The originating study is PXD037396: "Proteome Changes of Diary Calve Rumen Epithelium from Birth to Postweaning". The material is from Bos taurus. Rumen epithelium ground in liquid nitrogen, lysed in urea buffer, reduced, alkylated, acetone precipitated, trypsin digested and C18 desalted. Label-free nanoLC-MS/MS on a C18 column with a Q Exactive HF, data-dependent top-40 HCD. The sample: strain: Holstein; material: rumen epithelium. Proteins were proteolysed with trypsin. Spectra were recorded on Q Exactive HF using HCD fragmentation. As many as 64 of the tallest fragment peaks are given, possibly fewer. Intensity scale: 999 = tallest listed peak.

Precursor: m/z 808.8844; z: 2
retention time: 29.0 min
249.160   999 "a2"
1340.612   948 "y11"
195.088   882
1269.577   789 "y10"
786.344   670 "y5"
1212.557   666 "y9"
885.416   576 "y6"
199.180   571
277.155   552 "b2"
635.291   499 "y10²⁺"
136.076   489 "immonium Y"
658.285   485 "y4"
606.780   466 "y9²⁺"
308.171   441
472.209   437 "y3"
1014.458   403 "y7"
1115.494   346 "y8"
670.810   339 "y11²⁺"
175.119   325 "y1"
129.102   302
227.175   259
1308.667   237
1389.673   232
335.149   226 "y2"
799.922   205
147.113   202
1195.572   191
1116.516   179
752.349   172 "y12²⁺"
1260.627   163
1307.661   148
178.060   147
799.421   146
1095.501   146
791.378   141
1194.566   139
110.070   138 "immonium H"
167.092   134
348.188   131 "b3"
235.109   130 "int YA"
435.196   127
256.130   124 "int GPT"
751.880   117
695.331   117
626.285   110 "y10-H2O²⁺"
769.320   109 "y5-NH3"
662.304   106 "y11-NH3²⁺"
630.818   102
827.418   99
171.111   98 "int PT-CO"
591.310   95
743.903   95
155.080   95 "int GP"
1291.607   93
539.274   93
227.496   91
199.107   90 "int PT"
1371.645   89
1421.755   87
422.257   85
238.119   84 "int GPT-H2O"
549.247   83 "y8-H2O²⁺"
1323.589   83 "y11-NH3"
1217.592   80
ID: LYAGPTEVQWHC(+57.02)R
P(correct): 99%
Molecular formula: C72H105N21O20S | Calculated monoisotopic mass: 1615.7565 Da | Source protein: 3'-phosphoadenosine 5'-phosphosulfate synthase 2 (PAPSS2, A0AAA9SQ55) | Protein positions: 492-504 | Observed mass: 1615.754 Da | Order taken from the database: none